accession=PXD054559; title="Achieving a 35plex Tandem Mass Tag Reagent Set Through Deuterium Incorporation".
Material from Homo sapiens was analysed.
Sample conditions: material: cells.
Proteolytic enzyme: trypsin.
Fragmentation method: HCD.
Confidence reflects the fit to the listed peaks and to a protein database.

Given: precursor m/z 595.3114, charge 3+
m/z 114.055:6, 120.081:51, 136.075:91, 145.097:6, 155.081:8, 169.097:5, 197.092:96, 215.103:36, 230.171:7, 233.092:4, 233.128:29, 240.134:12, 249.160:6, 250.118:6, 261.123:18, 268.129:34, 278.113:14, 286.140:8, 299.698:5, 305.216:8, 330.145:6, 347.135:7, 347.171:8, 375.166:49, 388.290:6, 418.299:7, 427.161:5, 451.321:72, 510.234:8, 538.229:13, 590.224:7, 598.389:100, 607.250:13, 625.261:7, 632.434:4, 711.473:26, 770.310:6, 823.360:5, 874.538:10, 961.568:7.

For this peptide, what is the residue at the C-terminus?
The residue is lysine (K).

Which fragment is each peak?
451.32 → y1
598.39 → y2
299.70 → y2^2
711.47 → y3
874.54 → y4
961.57 → y5
114.06 → b1
215.10 → b2
286.14 → b3
823.36 → b7
197.09 → b2-18
268.13 → b3-18
169.10 → AP internal
233.13 → PY-28 internal
250.12 → YN-28 internal
261.12 → PY internal
278.11 → YN internal
375.17 → PYN internal
538.23 → PYNY internal
625.26 → PYNYS internal
120.08 → imm F
136.08 → imm Y
305.22 → intact tag

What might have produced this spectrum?
(ac)-ATAPYNYSYIFK(tmtpro) 0.99